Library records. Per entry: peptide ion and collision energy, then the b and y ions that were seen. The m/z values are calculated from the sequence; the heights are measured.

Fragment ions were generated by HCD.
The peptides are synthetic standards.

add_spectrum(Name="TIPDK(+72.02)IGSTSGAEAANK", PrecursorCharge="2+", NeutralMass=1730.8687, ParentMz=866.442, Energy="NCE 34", ms2=[(147.113, 135, "y1"), (215.139, 77, "b2"), (261.156, 102, "y2"), (332.193, 144, "y3"), (403.230, 166, "y4"), (532.273, 125, "y5"), (660.331, 74, "y7"), (747.363, 150, "y8"), (759.376, 249, "y15²⁺"), (848.411, 148, "y9"), (935.443, 179, "y10"), (992.464, 999, "y11"), (1105.548, 399, "y12"), (1305.664, 119, "y13"), (1420.691, 86, "y14"), (1517.744, 183, "y15")])

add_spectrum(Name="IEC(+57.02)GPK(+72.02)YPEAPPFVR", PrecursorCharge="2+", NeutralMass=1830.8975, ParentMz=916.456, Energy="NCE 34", ms2=[(175.119, 94, "y1"), (243.134, 48, "b2"), (274.187, 13, "y2"), (421.256, 5, "y3"), (456.751, 9, "y8²⁺"), (460.186, 21, "b4"), (518.309, 32, "y4"), (538.282, 9, "y9²⁺"), (615.361, 277, "y5"), (686.398, 166, "y6"), (686.867, 41, "y11²⁺"), (815.441, 27, "y7"), (912.494, 999, "y8"), (1075.557, 285, "y9"), (1275.673, 39, "y10"), (1372.726, 120, "y11"), (1429.747, 122, "y12")])

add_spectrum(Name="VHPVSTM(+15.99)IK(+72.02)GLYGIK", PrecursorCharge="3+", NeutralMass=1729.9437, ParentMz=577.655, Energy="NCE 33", ms2=[(147.113, 171, "y1"), (237.135, 854, "b2"), (260.197, 56, "y2"), (317.218, 236, "y3"), (384.689, 9, "b7²⁺"), (425.755, 75, "y7²⁺"), (433.256, 123, "b4"), (480.282, 279, "y4"), (482.297, 37, "y8²⁺"), (520.288, 46, "b5"), (555.815, 12, "y9²⁺"), (569.800, 15, "b10²⁺"), (593.366, 68, "y5"), (606.339, 9, "y10²⁺"), (621.336, 94, "b6"), (626.342, 9, "b11²⁺"), (650.387, 999, "y6"), (747.915, 53, "y13²⁺"), (768.371, 259, "b7"), (850.503, 555, "y7"), (881.455, 126, "b8"), (963.587, 272, "y8"), (1081.571, 6, "b9"), (1110.623, 28, "y9"), (1138.593, 31, "b10"), (1211.670, 26, "y10"), (1251.677, 9, "b11"), (1298.702, 109, "y11"), (1397.771, 16, "y12")])

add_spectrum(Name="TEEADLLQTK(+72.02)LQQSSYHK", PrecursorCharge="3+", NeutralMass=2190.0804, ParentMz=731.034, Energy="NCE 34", ms2=[(147.113, 222, "y1"), (231.098, 999, "b2"), (284.172, 256, "y2"), (360.140, 203, "b3"), (431.177, 62, "b4"), (447.235, 134, "y3"), (534.267, 183, "y4"), (546.204, 92, "b5"), (621.299, 316, "y5"), (646.336, 67, "y10²⁺"), (659.288, 83, "b6"), (710.365, 68, "y11²⁺"), (749.358, 201, "y6"), (766.907, 150, "y12²⁺"), (877.416, 313, "y7"), (981.002, 54, "y16²⁺"), (990.500, 532, "y8"), (1190.616, 271, "y9"), (1291.664, 510, "y10"), (1419.723, 256, "y11"), (1532.807, 116, "y12")])

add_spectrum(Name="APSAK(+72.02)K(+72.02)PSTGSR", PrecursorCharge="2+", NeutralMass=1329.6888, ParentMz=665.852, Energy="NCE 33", ms2=[(169.097, 134, "b2"), (175.119, 172, "y1"), (256.129, 153, "b3"), (262.151, 26, "y2"), (319.172, 21, "y3"), (327.166, 62, "b4"), (456.245, 94, "b8²⁺"), (502.772, 41, "y8²⁺"), (507.252, 21, "y5"), (527.282, 93, "b5"), (604.305, 999, "y6"), (630.333, 273, "y11²⁺"), (727.398, 125, "b6"), (804.421, 423, "y7"), (1004.537, 322, "y8"), (1075.574, 205, "y9"), (1162.606, 522, "y10"), (1259.659, 31, "y11")])

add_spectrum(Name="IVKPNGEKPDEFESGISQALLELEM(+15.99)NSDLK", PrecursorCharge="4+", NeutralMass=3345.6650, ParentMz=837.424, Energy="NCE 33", ms2=[(147.113, 400, "y1"), (213.160, 269, "b2"), (260.197, 275, "y2"), (341.255, 85, "b3"), (375.224, 192, "y3"), (462.256, 140, "y4"), (576.299, 415, "y5"), (604.297, 134, "y10²⁺"), (723.334, 514, "y6"), (852.377, 876, "y7"), (924.465, 89, "b25³⁺"), (965.461, 752, "y8"), (970.462, 223, "y26³⁺"), (991.490, 271, "b27³⁺"), (1094.503, 999, "y9"), (1207.588, 589, "y10"), (1320.672, 185, "y11")])

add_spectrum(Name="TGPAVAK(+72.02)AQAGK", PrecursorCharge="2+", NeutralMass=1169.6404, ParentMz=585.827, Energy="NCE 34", ms2=[(147.113, 396, "y1"), (159.076, 235, "b2"), (204.134, 19, "y2"), (256.129, 190, "b3"), (275.171, 184, "y3"), (327.166, 999, "b4"), (373.214, 116, "y7²⁺"), (426.235, 255, "b5"), (674.383, 46, "y6"), (1012.579, 43, "y10")])

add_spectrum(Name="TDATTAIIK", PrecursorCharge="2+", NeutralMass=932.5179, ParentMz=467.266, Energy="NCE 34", ms2=[(147.113, 397, "y1"), (217.082, 999, "b2"), (260.197, 407, "y2"), (288.119, 99, "b3"), (359.229, 89, "y7²⁺"), (373.281, 177, "y3"), (444.318, 136, "y4"), (545.366, 262, "y5"), (646.413, 324, "y6"), (674.336, 73, "b7"), (717.451, 678, "y7"), (832.477, 316, "y8")])

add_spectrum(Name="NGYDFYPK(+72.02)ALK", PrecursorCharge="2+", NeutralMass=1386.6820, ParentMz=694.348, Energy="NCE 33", ms2=[(147.113, 380, "y1"), (172.072, 965, "b2"), (260.197, 146, "y2"), (331.234, 150, "y3"), (531.350, 115, "y4"), (628.403, 999, "y5"), (791.466, 320, "y6"), (938.535, 229, "y7"), (1053.562, 269, "y8")])

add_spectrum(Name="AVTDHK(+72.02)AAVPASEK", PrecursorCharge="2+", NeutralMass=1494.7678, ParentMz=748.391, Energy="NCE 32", ms2=[(147.113, 999, "y1"), (171.113, 27, "b2"), (272.160, 391, "b3"), (276.155, 34, "y2"), (363.187, 56, "y3"), (387.187, 6, "b4"), (434.225, 441, "y4"), (524.246, 205, "b5"), (531.783, 103, "b10²⁺"), (610.817, 19, "b12²⁺"), (675.338, 144, "b13²⁺"), (712.873, 7, "y13²⁺"), (724.362, 126, "b6"), (795.400, 23, "b7"), (965.505, 61, "b9"), (1062.558, 195, "b10"), (1220.627, 28, "b12"), (1349.670, 99, "b13")])

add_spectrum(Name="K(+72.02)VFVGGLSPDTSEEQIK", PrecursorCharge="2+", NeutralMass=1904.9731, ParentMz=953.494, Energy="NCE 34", ms2=[(147.113, 69, "y1"), (260.197, 52, "y2"), (300.192, 984, "b2"), (388.255, 66, "y3"), (447.260, 999, "b3"), (517.298, 184, "y4"), (523.754, 38, "y9²⁺"), (546.329, 60, "b4"), (567.270, 12, "y10²⁺"), (603.350, 15, "b5"), (646.341, 90, "y5"), (660.372, 19, "b6"), (733.373, 144, "y6"), (773.456, 24, "b7"), (834.420, 307, "y7"), (860.488, 16, "b8"), (949.447, 72, "y8"), (1046.500, 872, "y9"), (1133.532, 569, "y10"), (1246.616, 105, "y11"), (1303.638, 261, "y12"), (1360.659, 974, "y13"), (1459.728, 280, "y14"), (1606.796, 265, "y15"), (1705.864, 14, "y16")])

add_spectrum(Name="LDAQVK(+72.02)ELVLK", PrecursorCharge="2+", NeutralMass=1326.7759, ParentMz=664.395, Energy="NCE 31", ms2=[(147.113, 741, "y1"), (229.118, 999, "b2"), (260.197, 360, "y2"), (300.155, 587, "b3"), (301.200, 10, "y5²⁺"), (359.265, 190, "y3"), (428.214, 434, "b4"), (472.349, 126, "y4"), (550.340, 85, "y9²⁺"), (591.342, 122, "b10²⁺"), (601.392, 285, "y5"), (727.398, 7, "b6"), (801.508, 737, "y6"), (856.441, 202, "b7"), (900.576, 584, "y7"), (969.525, 39, "b8"), (1028.635, 186, "y8"), (1099.672, 157, "y9"), (1214.699, 130, "y10")])